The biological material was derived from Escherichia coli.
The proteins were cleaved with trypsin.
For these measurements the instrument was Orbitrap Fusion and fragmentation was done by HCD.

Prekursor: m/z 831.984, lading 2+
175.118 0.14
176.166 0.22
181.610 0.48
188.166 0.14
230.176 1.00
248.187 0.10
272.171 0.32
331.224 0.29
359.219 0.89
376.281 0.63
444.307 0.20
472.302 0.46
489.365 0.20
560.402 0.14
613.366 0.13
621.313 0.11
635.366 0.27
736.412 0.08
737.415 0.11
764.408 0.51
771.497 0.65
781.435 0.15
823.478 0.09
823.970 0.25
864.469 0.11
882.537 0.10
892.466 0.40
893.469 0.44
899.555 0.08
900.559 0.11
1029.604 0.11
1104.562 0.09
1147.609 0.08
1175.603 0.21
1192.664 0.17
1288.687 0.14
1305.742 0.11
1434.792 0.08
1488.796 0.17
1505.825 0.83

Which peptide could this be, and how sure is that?
[TMT6plex]-EIYEQPNAIK[TMT6plex]
Assignment confidence: 99%

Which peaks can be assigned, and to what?
331.224 [a(1)]; 359.219 [b(1)]; 376.281 [y(1)]; 444.307 [a(2)]; 472.302 [b(2)]; 489.365 [y(2)]; 560.402 [y(3)]; 635.366 [b(3)]; 736.412 [a(4)]; 764.408 [b(4)]; 771.497 [y(5)]; 823.478 [precursor-NH3^2+]; 864.469 [a(5)]; 882.537 [y(6)-NH3]; 892.466 [b(5)]; 893.469 [b(5) iso1]; 899.555 [y(6)]